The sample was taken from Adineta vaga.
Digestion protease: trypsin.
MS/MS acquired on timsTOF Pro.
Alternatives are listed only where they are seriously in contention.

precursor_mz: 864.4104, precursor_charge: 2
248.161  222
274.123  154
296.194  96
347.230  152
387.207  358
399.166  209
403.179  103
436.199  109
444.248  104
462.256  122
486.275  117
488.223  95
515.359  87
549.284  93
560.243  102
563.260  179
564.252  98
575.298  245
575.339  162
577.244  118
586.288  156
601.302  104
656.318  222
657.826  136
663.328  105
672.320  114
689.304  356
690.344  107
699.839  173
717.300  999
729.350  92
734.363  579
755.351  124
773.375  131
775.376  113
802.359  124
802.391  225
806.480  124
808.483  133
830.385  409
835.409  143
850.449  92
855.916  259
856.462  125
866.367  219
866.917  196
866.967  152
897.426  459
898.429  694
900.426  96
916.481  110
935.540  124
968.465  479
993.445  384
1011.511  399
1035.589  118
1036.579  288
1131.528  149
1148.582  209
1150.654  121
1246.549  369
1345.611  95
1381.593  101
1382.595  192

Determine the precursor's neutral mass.
1726.806 Da; that is (m/z − 1.00728) times 2.

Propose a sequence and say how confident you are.
  [-17.0265]-QAFSYHIYC[+57.0215]IDVTK (prob. 99%)

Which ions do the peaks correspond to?
717.300: b6
898.429: y7
830.385: b7
1011.511: y8
993.445: b8
689.304: a6
802.391: a7
248.161: y2
656.318: y10 2+
399.166: b4-H2O
1148.582: y9
699.839: y11 2+
575.339: y5
347.230: y3
773.375: y12 2+
462.256: y4
577.244: b9 2+
444.248: y4-H2O
1381.593: b11
488.223: b8-H2O 2+

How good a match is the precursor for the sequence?
The calculated m/z equals 864.4085; accordingly, the error equals +2.2 ppm.

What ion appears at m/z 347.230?
The ion at m/z 347.230 is y3, corresponding to the last 3 residues (VTK), charge 1+.